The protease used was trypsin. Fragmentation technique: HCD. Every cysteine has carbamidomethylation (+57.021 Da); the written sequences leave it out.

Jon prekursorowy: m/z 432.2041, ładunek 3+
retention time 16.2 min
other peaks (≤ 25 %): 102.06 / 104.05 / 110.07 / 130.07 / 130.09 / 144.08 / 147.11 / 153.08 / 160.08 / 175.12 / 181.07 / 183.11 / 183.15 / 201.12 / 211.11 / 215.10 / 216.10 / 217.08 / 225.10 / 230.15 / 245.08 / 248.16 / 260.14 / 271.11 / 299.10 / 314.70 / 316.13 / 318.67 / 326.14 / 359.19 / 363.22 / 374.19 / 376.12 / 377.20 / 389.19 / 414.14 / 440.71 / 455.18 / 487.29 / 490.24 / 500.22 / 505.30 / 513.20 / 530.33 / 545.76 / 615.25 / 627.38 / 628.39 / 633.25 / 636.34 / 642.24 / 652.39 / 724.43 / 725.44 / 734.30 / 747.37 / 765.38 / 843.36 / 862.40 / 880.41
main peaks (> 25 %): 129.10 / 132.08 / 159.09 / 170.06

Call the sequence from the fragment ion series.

A neutral mass of 1293.590 Da follows from the precursor at m/z 432.2041 with charge 3+.

Take water plus a proton (19.018) as the start and read the y series from the C-terminus:
y1 147.11: +128.09 = K
y2 248.16: +101.05 = T
y3 377.20: +129.04 = E
y4 505.30: +128.10 = K
y5 636.34: +131.04 = M
y6 765.38: +129.04 = E
y7 880.41: +115.03 = D
Spacing between the final y ion and MH+: 414.19 = a stretch of undetermined residues

Reading, N- to C-terminus: [414.19]DEMKETK (unresolved stretches are given as masses).

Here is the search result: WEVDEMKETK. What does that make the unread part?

The gap of 414.19 is WEV, calculated 414.190.
Calculated mass 1293.591 Da; observed 1293.590 Da.

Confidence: 99%
Fragment ions:
| m/z | ion |
|---|---|
| 102.06 | immonium E |
| 104.05 | immonium M |
| 129.10 | y1-H2O+ |
| 130.09 | y1-NH3+ |
| 147.11 | y1+ |
| 159.09 | immonium W |
| 230.15 | y2-H2O+ |
| 248.16 | y2+ |
| 316.13 | b2+ |
| 318.67 | y5++ |
| 359.19 | y3-H2O+ |
| 374.19 | y6-H2O++ |
| 376.12 | internal DEM |
| 377.20 | y3+ |
| 389.19 | internal EMK |
| 440.71 | y7++ |
| 487.29 | y4-H2O+ |
| 490.24 | y8++ |
| 505.30 | y4+ |
| 545.76 | y9-H2O++ |
| 636.34 | y5+ |
| 747.37 | y6-H2O+ |
| 765.38 | y6+ |
| 862.40 | y7-H2O+ |
| 880.41 | y7+ |